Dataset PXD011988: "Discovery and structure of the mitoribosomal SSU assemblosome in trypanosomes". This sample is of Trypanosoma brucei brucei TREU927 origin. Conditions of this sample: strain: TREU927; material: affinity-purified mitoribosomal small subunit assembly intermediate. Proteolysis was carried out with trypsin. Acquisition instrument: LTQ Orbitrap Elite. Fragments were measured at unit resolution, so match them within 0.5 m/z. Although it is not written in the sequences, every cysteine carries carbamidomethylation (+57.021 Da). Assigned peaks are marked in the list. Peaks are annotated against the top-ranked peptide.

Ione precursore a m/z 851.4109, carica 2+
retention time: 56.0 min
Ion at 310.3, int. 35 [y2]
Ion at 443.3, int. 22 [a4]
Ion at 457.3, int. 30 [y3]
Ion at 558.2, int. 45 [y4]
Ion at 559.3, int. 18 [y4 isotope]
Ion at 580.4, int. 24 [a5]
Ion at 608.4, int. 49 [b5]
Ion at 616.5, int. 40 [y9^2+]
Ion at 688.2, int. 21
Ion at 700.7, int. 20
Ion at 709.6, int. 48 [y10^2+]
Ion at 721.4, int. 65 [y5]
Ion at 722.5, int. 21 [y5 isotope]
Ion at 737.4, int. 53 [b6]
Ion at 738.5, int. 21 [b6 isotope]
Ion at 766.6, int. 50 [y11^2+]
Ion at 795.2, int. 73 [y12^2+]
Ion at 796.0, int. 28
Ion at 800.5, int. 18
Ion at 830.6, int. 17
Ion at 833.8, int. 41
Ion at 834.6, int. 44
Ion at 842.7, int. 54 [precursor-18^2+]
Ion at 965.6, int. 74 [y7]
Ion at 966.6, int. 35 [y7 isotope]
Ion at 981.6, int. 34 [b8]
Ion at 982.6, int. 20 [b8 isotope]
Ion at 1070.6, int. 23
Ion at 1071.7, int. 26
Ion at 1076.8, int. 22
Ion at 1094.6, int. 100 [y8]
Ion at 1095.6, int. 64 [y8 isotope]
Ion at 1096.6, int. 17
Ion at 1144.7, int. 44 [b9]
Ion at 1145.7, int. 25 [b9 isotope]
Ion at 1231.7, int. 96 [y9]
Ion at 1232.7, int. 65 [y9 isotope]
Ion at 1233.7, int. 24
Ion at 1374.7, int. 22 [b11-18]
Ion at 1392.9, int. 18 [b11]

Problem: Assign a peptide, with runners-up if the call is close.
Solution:
1. IGNWHELMYTFYK (99%)

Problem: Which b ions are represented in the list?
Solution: b5, b6, b8, b9 and b11.